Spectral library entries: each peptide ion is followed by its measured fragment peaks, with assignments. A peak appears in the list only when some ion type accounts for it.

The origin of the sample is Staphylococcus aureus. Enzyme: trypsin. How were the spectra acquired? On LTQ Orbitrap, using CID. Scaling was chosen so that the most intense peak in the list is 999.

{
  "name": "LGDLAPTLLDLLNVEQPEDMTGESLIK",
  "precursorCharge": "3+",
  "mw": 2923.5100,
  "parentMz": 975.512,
  "peaks": [[460.313, 70, "y4+"], [470.261, 135, "b5+"], [610.297, 327, "y11++"], [646.376, 127, "y6+"], [665.322, 67, "y12-H2O++"], [665.823, 73, "y12-H2O++ M+1"], [674.327, 62, "y12++"], [738.849, 69, "y13++"], [747.424, 141, "y7+"], [763.434, 51, "b8-H2O+"], [781.443, 173, "b8+"], [788.381, 53, "y14++"], [845.402, 102, "y15++"], [845.904, 158, "y15++ M+1"], [876.518, 49, "b9-H2O+"], [878.464, 64, "y8+"], [894.528, 246, "b9+"], [901.946, 51, "y16++"], [902.444, 66, "y16++ M+1"], [958.479, 48, "y17++"], [993.489, 116, "y9+"], [1009.551, 59, "b10+"], [1016.000, 175, "y18++"], [1072.541, 131, "y19++"], [1122.641, 92, "b11+"], [1201.570, 54, "y11-H2O+"], [1219.125, 48, "y22-H2O++"], [1219.588, 999, "y11+"], [1228.132, 308, "y22++"], [1235.723, 235, "b12+"], [1263.653, 34, "y23++"], [1264.154, 66, "y23++ M+1"], [1330.622, 46, "y12-NH3+"], [1347.643, 164, "y12+"], [1349.768, 88, "b13+"], [1350.772, 91, "b13+ M+1"], [1448.832, 169, "b14+"], [1476.688, 122, "y13+"], [1577.876, 142, "b15+"], [1705.932, 238, "b16+"]]
}
Confidence: 99%